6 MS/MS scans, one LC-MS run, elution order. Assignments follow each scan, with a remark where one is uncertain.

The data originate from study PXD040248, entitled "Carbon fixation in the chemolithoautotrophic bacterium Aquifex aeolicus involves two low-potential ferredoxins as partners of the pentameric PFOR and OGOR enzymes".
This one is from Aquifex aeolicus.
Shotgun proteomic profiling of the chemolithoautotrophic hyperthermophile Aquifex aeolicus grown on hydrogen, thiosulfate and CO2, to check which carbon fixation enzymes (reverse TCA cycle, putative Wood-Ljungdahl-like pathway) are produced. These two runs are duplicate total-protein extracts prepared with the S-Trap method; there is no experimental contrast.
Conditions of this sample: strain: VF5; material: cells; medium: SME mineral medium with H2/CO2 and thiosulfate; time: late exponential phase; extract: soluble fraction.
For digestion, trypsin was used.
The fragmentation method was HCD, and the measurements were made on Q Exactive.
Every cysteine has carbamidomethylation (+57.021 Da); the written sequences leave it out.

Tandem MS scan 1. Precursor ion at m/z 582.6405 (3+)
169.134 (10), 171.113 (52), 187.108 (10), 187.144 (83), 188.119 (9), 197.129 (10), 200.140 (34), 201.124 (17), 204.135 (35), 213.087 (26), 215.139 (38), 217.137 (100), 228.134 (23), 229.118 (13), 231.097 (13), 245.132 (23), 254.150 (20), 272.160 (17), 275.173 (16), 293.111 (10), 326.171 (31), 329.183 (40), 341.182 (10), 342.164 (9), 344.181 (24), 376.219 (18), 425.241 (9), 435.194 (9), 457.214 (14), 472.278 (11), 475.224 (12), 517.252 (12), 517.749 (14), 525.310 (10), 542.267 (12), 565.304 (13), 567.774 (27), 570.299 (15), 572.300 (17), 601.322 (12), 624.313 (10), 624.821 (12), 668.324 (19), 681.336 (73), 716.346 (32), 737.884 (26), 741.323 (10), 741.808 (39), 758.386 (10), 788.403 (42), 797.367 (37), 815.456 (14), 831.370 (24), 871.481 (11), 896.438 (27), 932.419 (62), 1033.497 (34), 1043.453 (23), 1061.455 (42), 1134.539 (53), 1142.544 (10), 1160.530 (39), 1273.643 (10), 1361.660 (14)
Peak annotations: none
Candidates, best first: unknown

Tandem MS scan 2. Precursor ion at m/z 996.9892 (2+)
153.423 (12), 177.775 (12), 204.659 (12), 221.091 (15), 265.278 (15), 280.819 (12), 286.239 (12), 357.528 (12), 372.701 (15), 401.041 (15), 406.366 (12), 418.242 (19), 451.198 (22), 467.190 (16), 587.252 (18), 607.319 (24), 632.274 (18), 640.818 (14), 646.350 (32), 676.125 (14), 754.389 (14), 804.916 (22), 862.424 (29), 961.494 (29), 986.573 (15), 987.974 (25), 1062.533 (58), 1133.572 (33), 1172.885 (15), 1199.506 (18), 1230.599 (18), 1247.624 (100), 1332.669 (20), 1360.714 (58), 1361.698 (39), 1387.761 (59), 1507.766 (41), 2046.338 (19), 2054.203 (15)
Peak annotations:
- y3 +RDK, 418.242
- y5 +ID, 646.350
- y7 +TD, 862.424
- y8 +V, 961.494
- y9 +T, 1062.533
- y10 +A, 1133.572
- y11 +N, 1247.624
- y12 +I, 1360.714
- y13 +F, 1507.766
- y13++, 754.389
- y14++ +T, 804.916
- b2 +YG, 221.091
- b5 +YTF, 632.274
- y11-NH3, 1230.599
- b4-H2O, 467.190
- precursor-NH3++, 987.974
Candidates, best first:
1) YGYTFINATVTDIDRDK as its M+1 isotope: almost certain
Mods: none
Calculated mass: 1990.9636 Da
Explained intensity: 56%
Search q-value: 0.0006
Protein: Flavocytochrome C sulfide dehydrogenase (dhsU, O66598)
Residues the ladder does not order: Y1-G2, T11-D12, I13-D14, R15-K17

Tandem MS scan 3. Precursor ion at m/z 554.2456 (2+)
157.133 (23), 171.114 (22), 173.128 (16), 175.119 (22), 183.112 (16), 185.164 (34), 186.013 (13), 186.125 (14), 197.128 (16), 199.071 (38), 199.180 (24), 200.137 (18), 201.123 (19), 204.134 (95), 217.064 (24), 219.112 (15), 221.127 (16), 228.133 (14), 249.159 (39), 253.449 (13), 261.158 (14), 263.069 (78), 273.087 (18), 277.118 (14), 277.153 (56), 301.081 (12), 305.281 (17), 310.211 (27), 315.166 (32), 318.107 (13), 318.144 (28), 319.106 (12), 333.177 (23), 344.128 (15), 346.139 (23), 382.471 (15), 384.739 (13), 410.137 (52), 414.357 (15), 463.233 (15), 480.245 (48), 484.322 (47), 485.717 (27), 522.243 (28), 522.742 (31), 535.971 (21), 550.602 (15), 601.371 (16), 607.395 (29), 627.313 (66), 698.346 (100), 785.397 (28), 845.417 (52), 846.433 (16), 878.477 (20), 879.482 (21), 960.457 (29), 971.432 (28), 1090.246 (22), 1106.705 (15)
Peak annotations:
- y2 +GK, 204.134
- y3 +E, 333.177
- y4 +F, 480.245
- y5 +F, 627.313
- y6 +A, 698.346
- y7 +F, 845.417
- b2 +M[+15.9949]D, 263.069
- b3 +F, 410.137
- y2-H2O, 186.125
- y3-H2O, 315.166
- b2-CH4SO, 199.071
- b3-CH4SO, 346.139
- precursor-CH4SO++, 522.243
- precursor-CH4SO++ 13C, 522.742
Candidates, best first:
1) M[+15.9949]DFAFFEGK: almost certain
Mods: oxidation on M1
Calculated mass: 1106.4743 Da
Mass error: +2.1 ppm
Explained intensity: 42%
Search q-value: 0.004
Protein: Probable branched-chain-amino-acid aminotransferase (ilvE, O67733)
Specificity: one end was not made by the enzyme
Residues the ladder does not order: M1-D2, G8-K9

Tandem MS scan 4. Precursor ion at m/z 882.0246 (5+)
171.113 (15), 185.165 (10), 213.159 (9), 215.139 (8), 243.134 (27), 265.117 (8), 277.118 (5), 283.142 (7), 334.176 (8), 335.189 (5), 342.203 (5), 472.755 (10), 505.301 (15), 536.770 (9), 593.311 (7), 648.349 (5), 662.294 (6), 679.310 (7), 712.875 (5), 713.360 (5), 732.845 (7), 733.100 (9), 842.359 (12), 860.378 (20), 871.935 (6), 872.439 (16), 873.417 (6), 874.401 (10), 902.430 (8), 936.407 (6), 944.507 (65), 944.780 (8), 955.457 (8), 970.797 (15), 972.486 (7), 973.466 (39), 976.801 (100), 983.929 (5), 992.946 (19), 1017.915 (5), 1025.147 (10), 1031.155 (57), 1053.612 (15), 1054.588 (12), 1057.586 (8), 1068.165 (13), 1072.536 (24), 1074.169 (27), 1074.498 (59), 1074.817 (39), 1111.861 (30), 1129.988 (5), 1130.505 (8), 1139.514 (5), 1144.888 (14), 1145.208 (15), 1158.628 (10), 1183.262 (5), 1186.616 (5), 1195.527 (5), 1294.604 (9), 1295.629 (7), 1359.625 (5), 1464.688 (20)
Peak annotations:
- y3 +STK, 335.189
- y5 +GI, 505.301
- y9, 944.507
- y9++, 472.755
- y10 +I, 1057.586
- y11 +T, 1158.628
- y12++ +H, 648.349
- y13++ +E, 712.875
- y17++, 972.486
- y22++, 1294.604
- y25++ +PNE, 1464.688
- y25+++, 976.801
- y26+++ +Y, 1031.155
- y27+++ +E, 1074.169
- y28+++ +I, 1111.861
- y29+++ +V, 1144.888
- b2 +VA, 171.113
- b3 +Y, 334.176
- b7, 860.378
- b8 +L, 973.466
- b9 +V, 1072.536
- b6-H2O, 679.310
- b7-H2O, 842.359
- b8-H2O, 955.457
- int LV-CO, 185.165
- int LV, 213.159
- int TI, 215.139
- int IE, 243.134
- int FE, 277.118
- int VIE, 342.203
- y27+++ 13C, 1074.498
Candidates, best first:
1) VAYFESYLVIEYPNEEEEEKFEKDEHTIPLNDGISTK as its M+1 isotope: highly likely
Mods: none
Calculated mass: 4404.0849 Da
Explained intensity: 68%
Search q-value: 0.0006
Protein: DNA-directed RNA polymerase subunit beta' (rpoC, O67763)
Residues the ladder does not order: V1-A2, F4-Y7, P13-E15, E16-K20, F21-D24, P29-D32, G33-I34, S35-K37

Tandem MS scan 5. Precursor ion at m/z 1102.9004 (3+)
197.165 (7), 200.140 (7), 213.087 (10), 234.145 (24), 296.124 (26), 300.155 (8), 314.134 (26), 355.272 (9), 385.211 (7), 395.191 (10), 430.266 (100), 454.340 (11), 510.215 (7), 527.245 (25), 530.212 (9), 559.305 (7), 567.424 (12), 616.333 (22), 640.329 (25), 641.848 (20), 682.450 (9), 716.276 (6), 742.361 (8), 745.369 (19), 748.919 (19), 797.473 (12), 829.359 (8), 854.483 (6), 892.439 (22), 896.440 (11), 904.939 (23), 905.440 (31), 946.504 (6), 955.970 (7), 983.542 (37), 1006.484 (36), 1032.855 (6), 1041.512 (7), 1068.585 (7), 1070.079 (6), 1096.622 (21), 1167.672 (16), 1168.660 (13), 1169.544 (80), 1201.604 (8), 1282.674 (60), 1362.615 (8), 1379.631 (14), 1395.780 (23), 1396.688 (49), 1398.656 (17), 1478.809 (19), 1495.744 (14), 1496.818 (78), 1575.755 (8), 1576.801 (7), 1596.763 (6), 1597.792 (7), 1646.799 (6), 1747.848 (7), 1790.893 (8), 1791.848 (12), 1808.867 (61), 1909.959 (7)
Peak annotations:
- y2 +SK, 234.145
- y4 +PV, 430.266
- y5 +E, 559.305
- y6 +G, 616.333
- y7 +E, 745.369
- y8 +F, 892.439
- y9 +N, 1006.484
- y10 +Y, 1169.544
- y12 +NI, 1396.688
- y13 +V, 1495.744
- y14 +T, 1596.763
- y16 +PD, 1808.867
- y16++, 904.939
- b3 +KII, 355.272
- b4 +V, 454.340
- b5 +L, 567.424
- b6 +D, 682.450
- b7 +D, 797.473
- b8 +G, 854.483
- b9 +E, 983.542
- b10 +I, 1096.622
- b11 +A, 1167.672
- b12 +D, 1282.674
- b12++, 641.848
- b13 +L, 1395.780
- b14 +T, 1496.818
- b14++, 748.919
- b20++, 1068.585
- y6-NH3++, 300.155
- y12-NH3, 1379.631
- y16-NH3, 1791.848
- y16-NH3++, 896.440
- b14-H2O, 1478.809
- b18-NH3++, 946.504
- int PD, 213.087
- int TPD-H2O, 296.124
- int TPD, 314.134
- int PDTVN, 527.245
- int PDTVNI, 640.329
- y16++ 13C, 905.440
Candidates, best first:
1) KIIVLDDGEIADLTPDTVNIYNFEGEPVSK as its M+2 isotope: almost certain
Mods: none
Calculated mass: 3303.6762 Da
Explained intensity: 84%
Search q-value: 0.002
Protein: Glutamine--fructose-6-phosphate aminotransferase [isomerizing] (glmS, O66648)
Residues the ladder does not order: K1-I3, P15-D16, N19-I20, P27-V28, S29-K30

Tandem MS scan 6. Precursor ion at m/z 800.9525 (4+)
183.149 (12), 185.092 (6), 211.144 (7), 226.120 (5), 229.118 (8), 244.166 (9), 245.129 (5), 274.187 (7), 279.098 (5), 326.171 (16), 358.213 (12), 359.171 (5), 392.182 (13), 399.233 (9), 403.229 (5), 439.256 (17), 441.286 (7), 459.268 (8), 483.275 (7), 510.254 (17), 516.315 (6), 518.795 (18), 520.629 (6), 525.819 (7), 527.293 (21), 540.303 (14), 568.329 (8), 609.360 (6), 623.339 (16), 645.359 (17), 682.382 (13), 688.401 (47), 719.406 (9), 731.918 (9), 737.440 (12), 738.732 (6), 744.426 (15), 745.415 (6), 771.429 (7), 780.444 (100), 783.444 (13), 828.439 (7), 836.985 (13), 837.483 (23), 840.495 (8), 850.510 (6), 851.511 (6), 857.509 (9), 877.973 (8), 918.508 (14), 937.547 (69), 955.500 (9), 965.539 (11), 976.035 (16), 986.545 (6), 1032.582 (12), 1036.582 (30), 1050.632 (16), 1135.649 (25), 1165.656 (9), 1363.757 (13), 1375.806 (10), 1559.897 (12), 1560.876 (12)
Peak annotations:
- y2 +PK, 244.166
- y3 +N, 358.213
- y8, 840.495
- y9 +P, 937.547
- y10 +L, 1050.632
- y10++, 525.819
- y11 +D, 1165.656
- y13 +PI, 1375.806
- y13++, 688.401
- y13+++, 459.268
- y14++ +S, 731.918
- y15 +P, 1559.897
- y15++, 780.444
- y15+++, 520.629
- y16++ +L, 836.985
- y17++ +Y, 918.508
- y18++ +D, 976.035
- y19++ +I, 1032.582
- y21+++ +AV, 745.415
- b4, 399.233
- b5 +Q, 527.293
- b7 +PL, 737.440
- b8 +L, 850.510
- b9 +D, 965.539
- b9++, 483.275
- b10 +A, 1036.582
- b10++, 518.795
- b11 +V, 1135.649
- b11++, 568.329
- b13 +ID, 1363.757
- b13++, 682.382
- y15-H2O++, 771.429
- b2-NH3, 226.120
- int PL-CO, 183.149
- int PS, 185.092
- int PL, 211.144
- int LD, 229.118
- int DY, 279.098
- int PID, 326.171
- int IDY, 392.182
- int PLLD, 439.256
- int PSPID, 510.254
- int PLLDAV, 609.360
- int PSPIDL, 623.339
- y16++ 13C, 837.483
- b8 13C, 851.511
Candidates, best first:
1) NKGVQPLLDAVIDYLPSPIDLPPVKGTNPK as its M+2 isotope: almost certain
Mods: none
Calculated mass: 3197.7700 Da
Explained intensity: 82%
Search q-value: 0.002
Protein: Elongation factor G (fusA, O66428)
Residues the ladder does not order: N1-V4, P6-L7, P18-I19, P23-T27, P29-K30